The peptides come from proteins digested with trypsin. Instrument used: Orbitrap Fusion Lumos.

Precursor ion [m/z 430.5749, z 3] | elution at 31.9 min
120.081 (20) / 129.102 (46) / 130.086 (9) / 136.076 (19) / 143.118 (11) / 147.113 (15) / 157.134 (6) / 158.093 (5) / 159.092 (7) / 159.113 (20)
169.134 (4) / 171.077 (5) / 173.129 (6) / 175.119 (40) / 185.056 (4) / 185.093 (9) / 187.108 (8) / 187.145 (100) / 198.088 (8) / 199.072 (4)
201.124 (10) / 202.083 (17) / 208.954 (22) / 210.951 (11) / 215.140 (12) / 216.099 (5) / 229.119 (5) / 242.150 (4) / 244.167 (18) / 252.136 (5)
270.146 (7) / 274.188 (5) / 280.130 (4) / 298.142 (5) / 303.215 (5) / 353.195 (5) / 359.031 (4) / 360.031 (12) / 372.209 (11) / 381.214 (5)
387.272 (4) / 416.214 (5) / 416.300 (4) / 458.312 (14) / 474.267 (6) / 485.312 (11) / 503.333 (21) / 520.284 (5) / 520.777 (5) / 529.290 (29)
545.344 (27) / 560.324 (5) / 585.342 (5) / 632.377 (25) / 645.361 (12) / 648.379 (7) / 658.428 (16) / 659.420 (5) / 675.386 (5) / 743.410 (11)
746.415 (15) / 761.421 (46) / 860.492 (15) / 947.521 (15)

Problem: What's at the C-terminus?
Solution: Arginine, i.e. R.

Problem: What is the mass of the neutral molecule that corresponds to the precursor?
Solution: 1288.703 Da, calculated as (m/z − 1.00728) × 3.

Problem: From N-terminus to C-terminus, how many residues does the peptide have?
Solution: Residue count: 11.

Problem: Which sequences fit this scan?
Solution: TLQSVEESLKR
ID confidence: 99%

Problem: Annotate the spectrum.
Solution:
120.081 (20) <n/a> / 129.102 (46) <n/a> / 130.086 (9) <n/a> / 136.076 (19) <n/a> / 143.118 (11) <n/a> / 147.113 (15) <n/a> / 157.134 (6) <n/a> / 158.093 (5) <y1-NH3> / 159.092 (7) <n/a> / 159.113 (20) <internal SV-CO>
169.134 (4) <n/a> / 171.077 (5) <n/a> / 173.129 (6) <internal SL-CO> / 175.119 (40) <y1> / 185.056 (4) <n/a> / 185.093 (9) <n/a> / 187.108 (8) <internal SV> / 187.145 (100) <a2> / 198.088 (8) <internal QS-H2O> / 199.072 (4) <n/a>
201.124 (10) <internal SL> / 202.083 (17) <n/a> / 208.954 (22) <n/a> / 210.951 (11) <n/a> / 215.140 (12) <b2> / 216.099 (5) <internal QS> / 229.119 (5) <internal VE> / 242.150 (4) <internal LQ> / 244.167 (18) <n/a> / 252.136 (5) <n/a>
270.146 (7) <n/a> / 274.188 (5) <n/a> / 280.130 (4) <n/a> / 298.142 (5) <n/a> / 303.215 (5) <y2> / 353.195 (5) <n/a> / 359.031 (4) <n/a> / 360.031 (12) <n/a> / 372.209 (11) <y6-H2O 2+> / 381.214 (5) <y6 2+>
387.272 (4) <n/a> / 416.214 (5) <n/a> / 416.300 (4) <y3> / 458.312 (14) <n/a> / 474.267 (6) <y8 2+> / 485.312 (11) <n/a> / 503.333 (21) <y4> / 520.284 (5) <n/a> / 520.777 (5) <n/a> / 529.290 (29) <y9-H2O 2+>
545.344 (27) <n/a> / 560.324 (5) <n/a> / 585.342 (5) <n/a> / 632.377 (25) <y5> / 645.361 (12) <precursor 2+> / 648.379 (7) <n/a> / 658.428 (16) <n/a> / 659.420 (5) <n/a> / 675.386 (5) <n/a> / 743.410 (11) <y6-H2O>
746.415 (15) <n/a> / 761.421 (46) <y6> / 860.492 (15) <y7> / 947.521 (15) <y8>